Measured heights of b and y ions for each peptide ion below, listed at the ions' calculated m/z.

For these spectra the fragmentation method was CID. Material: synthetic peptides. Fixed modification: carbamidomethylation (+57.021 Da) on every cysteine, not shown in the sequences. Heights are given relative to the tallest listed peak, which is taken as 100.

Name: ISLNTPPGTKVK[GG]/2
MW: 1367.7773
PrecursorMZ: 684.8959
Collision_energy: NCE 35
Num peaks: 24
261.1557 14 y1
314.2074 1 b3
360.2242 3 y2
372.2242 5 y6^2
420.7505 7 y7^2
428.2504 4 b4
471.2744 2 y8^2
488.3191 5 y3
528.2958 2 y9^2
529.2980 14 b5
554.8217 2 b11^2
584.8379 10 y10^2
589.3668 4 y4
626.3508 1 b6
628.3539 23 y11^2
646.3882 2 y5
743.4410 10 y6
780.4250 1 b8
840.4938 100 y7
881.4727 2 b9
941.5414 11 y8
1009.5677 2 b10
1055.5844 6 y9
1108.6361 43 b11

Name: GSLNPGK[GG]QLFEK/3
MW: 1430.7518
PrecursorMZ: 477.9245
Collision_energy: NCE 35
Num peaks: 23
145.0608 2 b2
147.1128 1 y1
212.1155 1 y3^2
258.1448 3 b3
276.1554 2 y2
332.6869 2 y5^2
372.1878 10 b4
384.7036 8 b7^2
423.2238 18 y3
448.7329 6 b8^2
453.7558 5 y6^2
469.2405 1 b5
482.2665 2 y7^2
505.2749 8 b9^2
526.2620 2 b6
530.7929 95 y8^2
536.3079 10 y4
578.8091 2 b10^2
587.8144 31 y9^2
643.3304 5 b11^2
644.3564 100 y10^2
664.3665 12 y5
768.3999 1 b7